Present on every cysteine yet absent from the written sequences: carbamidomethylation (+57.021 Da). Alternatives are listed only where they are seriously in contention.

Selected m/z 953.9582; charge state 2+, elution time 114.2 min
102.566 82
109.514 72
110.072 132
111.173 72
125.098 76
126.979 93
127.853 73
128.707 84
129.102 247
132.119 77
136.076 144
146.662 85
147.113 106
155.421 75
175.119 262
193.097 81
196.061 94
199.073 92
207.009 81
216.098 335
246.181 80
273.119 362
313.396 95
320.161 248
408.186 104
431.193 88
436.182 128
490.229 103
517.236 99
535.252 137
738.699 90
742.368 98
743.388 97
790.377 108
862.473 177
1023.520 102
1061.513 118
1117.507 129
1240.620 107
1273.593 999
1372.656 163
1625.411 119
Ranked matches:
1. SQGYVVPDAFTHGSSAQR (0.90)
PTMs: none; Formula: C82H123N25O28; Theoretical neutral mass: 1905.8969 Da; Explained intensity: 57%; Bond coverage: 8 of 17; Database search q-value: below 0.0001; Protein: Neutral zinc metallopeptidase (L490_1481, A0ABR4RA51); Protein positions: 242-259; Precursor neutral mass: 1905.902 Da; Order taken from the database: S1-Q2, P7-D8, A9-T11, H12-Q17
Labelled peaks: 110.072 Imm-H; 136.076 Imm-Y; 175.119 y1; 199.073 b2-NH3; 216.098 b2; 273.119 b3; 320.161 internal GYV; 408.186 a4; 431.193 internal PDAF; 436.182 b4; 517.236 b5-H2O; 535.252 b5; 742.368 y7; 1061.513 y10; 1273.593 y12; 1372.656 y13

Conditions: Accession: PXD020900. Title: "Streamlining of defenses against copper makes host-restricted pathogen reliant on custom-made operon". The specimen is from Bordetella bronchiseptica. Digestion enzyme: trypsin. MS used: Q Exactive.